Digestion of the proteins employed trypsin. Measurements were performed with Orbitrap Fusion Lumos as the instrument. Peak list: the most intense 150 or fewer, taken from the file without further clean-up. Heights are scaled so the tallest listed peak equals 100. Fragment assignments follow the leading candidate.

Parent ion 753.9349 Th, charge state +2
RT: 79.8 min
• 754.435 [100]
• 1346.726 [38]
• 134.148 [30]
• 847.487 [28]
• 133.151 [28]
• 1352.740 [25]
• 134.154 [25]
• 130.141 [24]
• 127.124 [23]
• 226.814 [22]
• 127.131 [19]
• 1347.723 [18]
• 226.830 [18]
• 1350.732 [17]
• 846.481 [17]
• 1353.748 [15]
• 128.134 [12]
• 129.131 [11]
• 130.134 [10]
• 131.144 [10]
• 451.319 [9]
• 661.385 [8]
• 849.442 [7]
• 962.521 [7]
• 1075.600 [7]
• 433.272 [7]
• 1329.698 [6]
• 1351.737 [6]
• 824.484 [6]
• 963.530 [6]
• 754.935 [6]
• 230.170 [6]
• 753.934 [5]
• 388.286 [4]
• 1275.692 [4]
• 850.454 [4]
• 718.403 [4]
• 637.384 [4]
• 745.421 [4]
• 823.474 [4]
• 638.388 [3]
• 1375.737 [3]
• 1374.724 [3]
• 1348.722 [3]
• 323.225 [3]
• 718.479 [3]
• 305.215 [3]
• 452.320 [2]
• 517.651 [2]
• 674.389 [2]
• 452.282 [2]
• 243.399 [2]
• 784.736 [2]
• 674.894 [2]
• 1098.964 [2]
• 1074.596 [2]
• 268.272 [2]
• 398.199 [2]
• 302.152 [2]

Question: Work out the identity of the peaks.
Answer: y8 at 846.48 | y10 +ID at 1074.60 | b1 +[+304.2071]-Q at 433.27 | b3 +ID at 661.39 | b4 +G at 718.40 | b5 +M at 849.44 | b6 +L at 962.52 | b7 +L at 1075.60 | precursor-NH3++ at 745.42 | precursor++ at 753.93 | GML internal at 302.15 | intact tag at 305.22 | reporter at 127.12 | reporter at 127.13 | reporter at 128.13 | reporter at 129.13 | reporter at 130.13 | reporter at 130.14 | reporter at 131.14 | reporter at 133.15 | reporter at 134.15 | reporter at 134.15 | b6 isotope at 963.53

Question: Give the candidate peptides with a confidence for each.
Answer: [+304.2071]-QIDGMLLLGSR (99%)

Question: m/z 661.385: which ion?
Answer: That peak, m/z 661.385, is b3: the first 3 residues (QID), charge 1+.